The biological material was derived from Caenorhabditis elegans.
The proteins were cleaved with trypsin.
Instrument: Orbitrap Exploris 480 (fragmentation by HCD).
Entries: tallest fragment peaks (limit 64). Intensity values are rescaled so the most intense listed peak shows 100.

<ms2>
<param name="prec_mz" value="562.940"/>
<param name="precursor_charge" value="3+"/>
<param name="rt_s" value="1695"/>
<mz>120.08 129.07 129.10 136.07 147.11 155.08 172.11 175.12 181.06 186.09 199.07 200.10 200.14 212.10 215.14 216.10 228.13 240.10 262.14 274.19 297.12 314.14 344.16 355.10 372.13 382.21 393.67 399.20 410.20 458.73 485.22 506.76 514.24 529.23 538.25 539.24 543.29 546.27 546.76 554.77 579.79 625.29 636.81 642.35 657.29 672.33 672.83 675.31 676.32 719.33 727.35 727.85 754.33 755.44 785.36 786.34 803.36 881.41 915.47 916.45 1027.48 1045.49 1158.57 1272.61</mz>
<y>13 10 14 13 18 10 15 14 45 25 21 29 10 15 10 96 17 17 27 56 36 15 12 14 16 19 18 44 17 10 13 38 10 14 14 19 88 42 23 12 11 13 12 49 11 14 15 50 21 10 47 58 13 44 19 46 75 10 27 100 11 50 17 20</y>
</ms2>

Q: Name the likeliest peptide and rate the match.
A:
* SQQANLEIQEFHDK: 99%

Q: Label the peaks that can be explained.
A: 147.11 [y1+], 262.14 [y2+], 399.20 [y3+], 200.10 [y3++], 546.27 [y4+], 675.31 [y5+], 803.36 [y6+], 916.45 [y7+], 458.73 [y7++], 1045.49 [y8+], 1158.57 [y9+], 579.79 [y9++], 1272.61 [y10+], 636.81 [y10++], 672.33 [y11++], 216.10 [b2+], 344.16 [b3+], 529.23 [b5+], 129.10 [y1-H2O+], 785.36 [y6-H2O+], 786.34 [y6-NH3+], 393.67 [y6-NH3++], 1027.48 [y8-H2O+], 514.24 [y8-H2O++], 727.35 [y12-H2O++], 727.85 [y12-NH3++], 199.07 [b2-NH3+], 625.29 [b6-NH3+], 754.33 [b7-NH3+], 186.09 [internal AN], 200.14 [internal NL-CO], 228.13 [internal NL], 314.14 [internal QAN], 120.08 [imm(F)], 672.83 [y11++ isotope]

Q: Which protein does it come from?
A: HoloCentric chromosome binding Protein (hcp-1, O76447), residues 427 to 440.

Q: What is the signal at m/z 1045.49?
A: The signal at m/z 1045.49 is annotated y8+: the last 8 residues (EIQEFHDK), charge 1+.

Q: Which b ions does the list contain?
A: b2, b3 and b5.

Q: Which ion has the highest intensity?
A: What appears at m/z 916.45 is y7+, namely the last 7 residues (IQEFHDK), charge 1+.